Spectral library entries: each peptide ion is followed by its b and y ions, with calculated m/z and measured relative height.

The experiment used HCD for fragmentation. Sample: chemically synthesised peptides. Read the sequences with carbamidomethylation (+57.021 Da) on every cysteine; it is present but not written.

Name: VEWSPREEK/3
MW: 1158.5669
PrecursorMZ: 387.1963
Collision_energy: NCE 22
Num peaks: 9
147.113 30 y1
229.118 220 b2
276.155 60 y2
329.680 50 y5++
373.196 100 y6++
466.235 999 y7++
530.757 619 y8++
658.352 150 y5
745.384 120 y6

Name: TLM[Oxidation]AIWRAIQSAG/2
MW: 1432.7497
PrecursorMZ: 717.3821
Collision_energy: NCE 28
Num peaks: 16
147.076 90 y2
215.139 260 b2
234.108 270 y3
362.174 370 b3
433.212 340 b4
480.260 260 b8++
546.296 130 b5
600.832 140 b10++
644.348 260 b11++
702.389 160 y7
888.476 879 b7
959.513 210 b8
1001.553 270 y9
1072.597 999 b9
1200.656 360 b10
1219.625 260 y11

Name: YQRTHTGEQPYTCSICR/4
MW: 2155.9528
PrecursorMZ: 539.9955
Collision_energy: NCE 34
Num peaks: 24
175.119 90 y1
292.129 20 b2
335.150 110 y2
343.672 30 b5++
348.152 30 y5++
367.841 20 b9+++
394.196 40 b6++
398.676 10 y6++
422.707 30 b7++
448.230 130 b3
487.228 240 b8++
488.229 70 b12+++
535.266 320 y4
549.278 20 b4
551.257 999 b9++
599.784 70 b10++
681.315 30 b11++
686.337 90 b5
695.296 320 y5
787.385 20 b6
796.344 350 y6
959.407 20 y7
973.449 70 b8
1101.507 60 b9

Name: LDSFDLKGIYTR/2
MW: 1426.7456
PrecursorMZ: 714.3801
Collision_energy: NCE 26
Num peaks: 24
175.119 60 y1
229.118 100 b2
276.167 20 y2
316.150 80 b3
425.761 50 y7++
439.230 130 y3
463.219 20 b4
483.274 50 y8++
552.314 20 y4
556.809 100 y9++
578.246 210 b5
600.325 999 y10++
609.336 609 y5
657.838 250 y11++
691.330 80 b6
737.430 330 y6
819.425 50 b7
850.515 250 y7
876.446 50 b8
965.541 200 y8
989.530 60 b9
1112.610 60 y9
1199.642 80 y10
1314.669 20 y11

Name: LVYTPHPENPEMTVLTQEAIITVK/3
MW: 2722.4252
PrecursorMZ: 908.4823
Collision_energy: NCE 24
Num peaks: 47
147.113 131 y1
213.160 377 b2
246.181 98 y2
347.229 508 y3
376.223 295 b3
451.271 65 y8++
460.313 360 y4
477.271 65 b4
501.795 262 y9++
558.337 65 y10++
573.397 131 y5
574.324 33 b5
607.871 115 y11++
639.312 164 b11++
644.434 229 y6
704.832 147 b12++
711.382 82 b6
755.356 360 b13++
773.477 360 y7
804.890 164 b14++
808.435 49 b7
836.963 49 y15++
861.432 82 b15++
893.985 82 y16++
901.535 491 y8
911.956 115 b16++
937.478 49 b8
958.506 65 y17++
975.985 65 b17++
1002.583 966 y9
1007.032 65 y18++
1040.506 65 b18++
1051.521 164 b9
1075.562 147 y19++
1076.025 82 b19++
1115.667 999 y10
1124.088 82 y20++
1174.612 524 y21++
1214.735 262 y11
1256.144 197 y22++
1277.616 164 b11
1315.783 98 y12
1408.657 49 b12
1509.704 65 b13
1608.773 82 b14
1721.857 65 b15
1786.962 49 y16

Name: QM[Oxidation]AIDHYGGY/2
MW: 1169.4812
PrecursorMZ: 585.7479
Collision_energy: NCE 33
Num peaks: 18
182.081 833 y1
239.103 488 y2
276.101 166 b2
296.124 202 y3
347.138 48 b3
356.658 71 b6++
412.682 36 y7++
459.187 274 y4
466.700 36 b8++
495.211 107 b9++
521.719 36 y9++
575.249 59 b5
596.246 416 y5
711.273 844 y6
824.357 416 y7
875.372 24 b7
895.394 999 y8
1042.430 59 y9

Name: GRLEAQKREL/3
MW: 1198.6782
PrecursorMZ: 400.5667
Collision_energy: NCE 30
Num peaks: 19
132.102 49 y1
214.130 247 b2
228.632 86 b4++
264.150 62 b5++
273.174 37 y4++
327.214 271 b3
337.203 37 y5++
372.722 308 y6++
417.246 358 y3
437.243 74 y7++
456.257 999 b4
470.278 86 b8++
493.785 86 y8++
527.294 567 b5
534.799 136 b9++
545.341 863 y4
655.352 160 b6
673.399 210 y5
744.436 74 y6

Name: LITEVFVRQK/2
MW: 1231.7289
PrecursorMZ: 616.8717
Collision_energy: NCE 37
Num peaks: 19
147.113 40 y1
227.175 410 b2
275.171 30 y2
328.223 100 b3
339.208 30 y5++
388.742 80 y6++
431.272 150 y3
453.264 40 y7++
457.266 60 b4
503.788 160 y8++
530.341 200 y4
556.334 10 b5
560.330 40 y9++
677.409 629 y5
776.478 529 y6
905.520 300 y7
958.572 10 b8
1006.568 999 y8
1119.652 50 y9

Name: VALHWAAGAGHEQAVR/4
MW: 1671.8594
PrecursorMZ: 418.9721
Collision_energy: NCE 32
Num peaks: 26
171.113 159 b2
175.119 380 y1
274.187 111 y2
304.171 301 b5++
345.224 222 y3
370.196 507 y6++
398.707 349 y7++
421.256 48 b4
434.225 222 y8++
462.736 761 y9++
463.897 967 y13+++
473.283 571 y4
498.254 840 y10++
501.592 63 y14+++
525.271 238 y15+++
533.773 983 y11++
602.326 999 y5
626.813 666 y12++
678.372 48 b6
695.342 127 y13++
739.385 254 y6
796.406 428 y7
867.443 143 y8
924.465 380 y9
995.502 412 y10
1066.539 270 y11

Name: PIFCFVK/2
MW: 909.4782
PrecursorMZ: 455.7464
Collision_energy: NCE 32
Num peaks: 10
147.113 190 y1
211.144 250 b2
246.181 130 y2
358.213 60 b3
393.250 220 y3
518.243 150 b4
553.280 230 y4
665.312 70 b5
700.349 999 y5
813.433 460 y6

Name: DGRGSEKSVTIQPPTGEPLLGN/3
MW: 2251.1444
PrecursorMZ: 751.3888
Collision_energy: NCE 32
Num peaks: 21
133.061 549 y1
173.056 350 b2
190.082 380 y2
303.166 260 y3
513.303 260 y5
565.794 40 b11++
602.253 80 b6
629.823 300 b12++
678.349 90 b13++
777.400 160 b15++
805.910 180 b16++
870.432 999 b17++
916.448 60 b9
918.958 120 b18++
975.500 370 b19++
994.520 130 y10
1017.496 50 b10
1032.042 80 b20++
1060.553 60 b21++
1130.580 110 b11
1258.639 390 b12